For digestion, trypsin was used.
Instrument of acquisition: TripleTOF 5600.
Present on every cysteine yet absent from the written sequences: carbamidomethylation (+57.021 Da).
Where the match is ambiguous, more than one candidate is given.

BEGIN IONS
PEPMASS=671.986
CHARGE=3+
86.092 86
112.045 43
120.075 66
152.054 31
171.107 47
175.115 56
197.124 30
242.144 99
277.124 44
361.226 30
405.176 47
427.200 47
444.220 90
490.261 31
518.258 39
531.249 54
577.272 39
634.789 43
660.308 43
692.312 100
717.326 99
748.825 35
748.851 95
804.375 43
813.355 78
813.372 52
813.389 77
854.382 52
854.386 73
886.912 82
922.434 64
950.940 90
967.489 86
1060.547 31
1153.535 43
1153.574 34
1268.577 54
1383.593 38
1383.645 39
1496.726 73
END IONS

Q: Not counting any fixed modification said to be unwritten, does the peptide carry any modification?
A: No modifications to list.

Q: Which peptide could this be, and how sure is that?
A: IGAFEIDDGELHGESPGDR (0.99)

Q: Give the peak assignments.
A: y4-NH3 427.20, y4 444.22, b5 518.26, y5 531.25, y11++ 577.27, y12++ 634.79, y6 660.31, y7 717.33, y14++ 748.83, y15++ 813.36, y8 854.38, y16++ 886.91, y18++ 950.94, y11 1153.54, y12 1268.58, y13 1383.59

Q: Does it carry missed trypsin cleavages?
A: Count: 0.

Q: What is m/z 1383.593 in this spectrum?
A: The ion y13 gives the peak at m/z 1383.593; it corresponds to the last 13 residues (DDGELHGESPGDR), charge 1+.

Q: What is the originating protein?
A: Uncharacterized protein YebV (yebV, P64503), residues 7 to 25.

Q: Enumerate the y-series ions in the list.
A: y4, y5, y6, y7, y8, y11, y12, y13, y14, y15, y16 and y18.